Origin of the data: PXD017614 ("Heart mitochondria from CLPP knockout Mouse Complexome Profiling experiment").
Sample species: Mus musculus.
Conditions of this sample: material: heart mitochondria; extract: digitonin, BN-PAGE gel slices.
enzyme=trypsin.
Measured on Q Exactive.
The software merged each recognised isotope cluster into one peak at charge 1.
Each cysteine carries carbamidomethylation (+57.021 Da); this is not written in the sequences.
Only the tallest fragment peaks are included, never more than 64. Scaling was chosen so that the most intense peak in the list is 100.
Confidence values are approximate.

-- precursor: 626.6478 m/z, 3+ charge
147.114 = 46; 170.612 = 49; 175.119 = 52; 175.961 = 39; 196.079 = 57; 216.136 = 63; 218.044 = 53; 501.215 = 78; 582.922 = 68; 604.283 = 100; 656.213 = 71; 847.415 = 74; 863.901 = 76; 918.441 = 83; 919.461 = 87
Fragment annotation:
m/z 175.119: y1
m/z 918.441: y8
m/z 216.136: b2
m/z 847.415: b8
ID: SKEPNPGHLAIAQCEAR
Assignment confidence: fairly confident, 90%
PTMs: only the fixed ones; Elemental formula: C78H128N26O26S; Explained intensity: 27%; Cleavages seen: 4 of 16; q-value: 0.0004; Stretches of unproven order: S1-K2, E3-H8, A10-A16